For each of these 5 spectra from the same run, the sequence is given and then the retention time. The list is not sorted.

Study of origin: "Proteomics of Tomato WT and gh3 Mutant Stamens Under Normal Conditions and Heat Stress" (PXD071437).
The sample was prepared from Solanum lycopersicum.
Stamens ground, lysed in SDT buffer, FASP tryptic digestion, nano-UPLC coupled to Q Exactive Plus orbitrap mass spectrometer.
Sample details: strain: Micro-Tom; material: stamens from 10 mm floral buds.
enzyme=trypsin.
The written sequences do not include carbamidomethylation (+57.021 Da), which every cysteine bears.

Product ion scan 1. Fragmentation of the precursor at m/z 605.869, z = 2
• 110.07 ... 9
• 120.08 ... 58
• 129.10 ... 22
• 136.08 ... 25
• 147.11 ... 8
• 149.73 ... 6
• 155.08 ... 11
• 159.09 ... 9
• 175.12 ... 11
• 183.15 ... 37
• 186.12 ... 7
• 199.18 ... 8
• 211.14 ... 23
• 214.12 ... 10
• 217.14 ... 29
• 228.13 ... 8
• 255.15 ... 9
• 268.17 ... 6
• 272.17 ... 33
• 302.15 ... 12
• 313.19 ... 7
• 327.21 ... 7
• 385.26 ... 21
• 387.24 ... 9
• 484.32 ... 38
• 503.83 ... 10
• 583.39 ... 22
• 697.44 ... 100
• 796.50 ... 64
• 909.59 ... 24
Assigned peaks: 175.12 = y1; 272.17 = y2; 385.26 = y3; 484.32 = y4; 583.39 = y5; 697.44 = y6; 796.50 = y7; 909.59 = y8; 503.83 = y9^2+; 302.15 = b3; 255.15 = y2-17; 155.08 = internal GP; 183.15 = internal PL-28; 186.12 = internal VN-28; 211.14 = internal PL; 214.12 = internal VN; 268.17 = internal GPL; 313.19 = internal VNV; 120.08 = Imm-F
Best match: FGPLVNVVIPR, 0.99
tR = 84.8 min

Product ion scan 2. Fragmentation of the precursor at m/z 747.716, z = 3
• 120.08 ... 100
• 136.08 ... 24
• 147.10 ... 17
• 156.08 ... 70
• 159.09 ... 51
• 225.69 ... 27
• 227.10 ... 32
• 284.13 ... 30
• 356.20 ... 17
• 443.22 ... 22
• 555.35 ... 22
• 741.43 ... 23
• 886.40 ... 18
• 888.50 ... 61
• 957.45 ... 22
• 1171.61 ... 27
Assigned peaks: 156.08 = y1; 356.20 = y3; 443.22 = y4; 886.40 = y7; 957.45 = y8; 555.35 = b5; 741.43 = b6; 888.50 = b7; 1171.61 = b10; 227.10 = internal PE; 284.13 = internal PEG; 120.08 = Imm-F; 159.09 = Imm-W
Best match: KEIALWFPEGIAEWQSSLH, 0.99
tR = 102.5 min

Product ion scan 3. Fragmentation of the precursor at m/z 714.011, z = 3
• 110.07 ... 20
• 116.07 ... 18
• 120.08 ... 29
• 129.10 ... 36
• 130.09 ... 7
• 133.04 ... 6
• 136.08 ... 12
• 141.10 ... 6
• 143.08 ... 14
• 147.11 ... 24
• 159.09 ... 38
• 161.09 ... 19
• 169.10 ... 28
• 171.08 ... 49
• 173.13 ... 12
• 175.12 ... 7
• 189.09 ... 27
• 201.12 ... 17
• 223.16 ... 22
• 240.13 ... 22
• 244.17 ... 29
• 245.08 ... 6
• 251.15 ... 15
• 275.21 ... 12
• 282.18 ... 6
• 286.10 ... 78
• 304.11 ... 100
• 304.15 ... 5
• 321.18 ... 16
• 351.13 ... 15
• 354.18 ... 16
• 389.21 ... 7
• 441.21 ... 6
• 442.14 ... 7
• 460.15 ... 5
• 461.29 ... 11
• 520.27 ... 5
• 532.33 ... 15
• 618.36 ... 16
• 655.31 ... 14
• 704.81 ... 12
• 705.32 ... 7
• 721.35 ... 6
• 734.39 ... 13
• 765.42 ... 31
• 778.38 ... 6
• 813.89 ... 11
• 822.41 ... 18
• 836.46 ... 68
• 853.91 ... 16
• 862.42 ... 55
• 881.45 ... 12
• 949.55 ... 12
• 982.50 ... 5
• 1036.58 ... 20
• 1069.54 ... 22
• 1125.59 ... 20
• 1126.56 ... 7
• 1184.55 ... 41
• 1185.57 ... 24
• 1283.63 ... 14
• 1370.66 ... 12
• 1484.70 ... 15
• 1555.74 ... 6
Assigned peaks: 147.11 = y1; 275.21 = y2; 461.29 = y3; 532.33 = y4; 734.39 = y6; 881.45 = y7; 982.50 = y8; 1069.54 = y9; 1184.55 = y10; 1283.63 = y11; 1370.66 = y12; 1484.70 = y13; 1555.74 = y14; 778.38 = y14^2+; 813.89 = y15^2+; 862.42 = y16^2+; 189.09 = b2; 304.11 = b3; 129.10 = y1-18; 130.09 = y1-17; 853.91 = y16-17^2+; 171.08 = b2-18; 286.10 = b3-18; 161.09 = a2; 141.10 = internal PA-28; 143.08 = internal AA; 169.10 = internal PA; 240.13 = internal PAA; 282.18 = internal LPA; 354.18 = internal PAAN; 120.08 = Imm-F; 159.09 = Imm-W
Best match: STDLPAANSVDSTFSDAWKK, 0.99
tR = 69.6 min

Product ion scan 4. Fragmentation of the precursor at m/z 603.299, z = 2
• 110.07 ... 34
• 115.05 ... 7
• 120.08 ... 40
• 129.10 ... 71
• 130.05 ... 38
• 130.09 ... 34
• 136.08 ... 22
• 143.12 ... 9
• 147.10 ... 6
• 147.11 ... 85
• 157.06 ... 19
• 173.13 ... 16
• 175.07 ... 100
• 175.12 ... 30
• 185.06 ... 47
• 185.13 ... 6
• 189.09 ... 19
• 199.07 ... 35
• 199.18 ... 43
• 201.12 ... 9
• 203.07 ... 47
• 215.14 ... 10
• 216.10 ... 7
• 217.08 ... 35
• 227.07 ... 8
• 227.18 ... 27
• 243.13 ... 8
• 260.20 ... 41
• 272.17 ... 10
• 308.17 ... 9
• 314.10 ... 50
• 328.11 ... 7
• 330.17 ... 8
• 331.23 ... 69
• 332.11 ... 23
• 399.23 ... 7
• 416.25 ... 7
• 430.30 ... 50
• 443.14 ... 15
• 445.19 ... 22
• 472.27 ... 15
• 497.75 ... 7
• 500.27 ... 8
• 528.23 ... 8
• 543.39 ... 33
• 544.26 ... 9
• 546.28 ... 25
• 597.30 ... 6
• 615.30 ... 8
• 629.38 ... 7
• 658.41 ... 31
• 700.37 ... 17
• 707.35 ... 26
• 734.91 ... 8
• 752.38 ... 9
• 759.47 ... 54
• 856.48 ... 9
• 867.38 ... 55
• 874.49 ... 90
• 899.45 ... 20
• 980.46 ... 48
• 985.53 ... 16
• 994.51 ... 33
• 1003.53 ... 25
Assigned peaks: 147.11 = y1; 260.20 = y2; 331.23 = y3; 430.30 = y4; 543.39 = y5; 658.41 = y6; 759.47 = y7; 874.49 = y8; 1003.53 = y9; 203.07 = b2; 332.11 = b3; 129.10 = y1-18; 130.09 = y1-17; 856.48 = y8-18; 985.53 = y9-18; 185.06 = b2-18; 314.10 = b3-18; 175.07 = a2; 185.13 = internal AL; 189.09 = internal SE-28; 199.07 = internal SE-18; 217.08 = internal SE; 330.17 = internal TDI; 399.23 = internal DIVA; 445.19 = internal DTDI
Best match: DSEDTDIVALK, 0.99
tR = 52.8 min

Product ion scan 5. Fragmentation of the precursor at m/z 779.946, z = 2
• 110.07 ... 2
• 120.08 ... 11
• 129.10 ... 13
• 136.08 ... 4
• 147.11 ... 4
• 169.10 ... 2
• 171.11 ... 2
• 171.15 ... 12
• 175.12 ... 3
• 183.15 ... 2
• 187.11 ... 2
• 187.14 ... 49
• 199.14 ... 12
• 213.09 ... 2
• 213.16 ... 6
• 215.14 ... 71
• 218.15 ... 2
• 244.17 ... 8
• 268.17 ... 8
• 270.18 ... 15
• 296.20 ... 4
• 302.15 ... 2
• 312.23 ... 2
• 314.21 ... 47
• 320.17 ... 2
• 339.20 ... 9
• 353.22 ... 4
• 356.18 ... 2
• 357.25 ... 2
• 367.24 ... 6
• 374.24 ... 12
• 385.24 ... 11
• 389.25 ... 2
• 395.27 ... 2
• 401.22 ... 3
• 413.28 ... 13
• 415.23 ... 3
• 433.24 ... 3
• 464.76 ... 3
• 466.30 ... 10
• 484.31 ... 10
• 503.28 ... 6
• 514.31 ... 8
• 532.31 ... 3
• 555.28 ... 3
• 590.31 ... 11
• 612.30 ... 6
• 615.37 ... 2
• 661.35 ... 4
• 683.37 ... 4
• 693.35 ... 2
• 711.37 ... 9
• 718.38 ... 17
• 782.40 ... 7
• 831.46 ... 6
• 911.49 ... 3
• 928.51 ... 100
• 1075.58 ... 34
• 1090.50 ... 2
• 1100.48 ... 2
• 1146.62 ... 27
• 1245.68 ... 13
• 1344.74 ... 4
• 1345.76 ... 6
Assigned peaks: 147.11 = y1; 218.15 = y2; 374.24 = y4; 503.28 = y5; 590.31 = y6; 661.35 = y7; 718.38 = y8; 831.46 = y9; 928.51 = y10; 464.76 = y10^2+; 1075.58 = y11; 1146.62 = y12; 1245.68 = y13; 1344.74 = y14; 215.14 = b2; 314.21 = b3; 413.28 = b4; 484.31 = b5; 129.10 = y1-18; 911.49 = y10-17; 296.20 = b3-18; 395.27 = b4-18; 466.30 = b5-18; 187.14 = a2; 171.11 = internal VA; 171.15 = internal VV-28; 199.14 = internal VV; 213.16 = internal IV; 268.17 = internal PLG; 270.18 = internal VVA; 312.23 = internal IVV; 339.20 = internal PLGA; 415.23 = internal VAFP; 555.28 = internal PLGASE; 120.08 = Imm-F
Best match: TIVVAFPLGASEGVAK, 0.99
tR = 82.2 min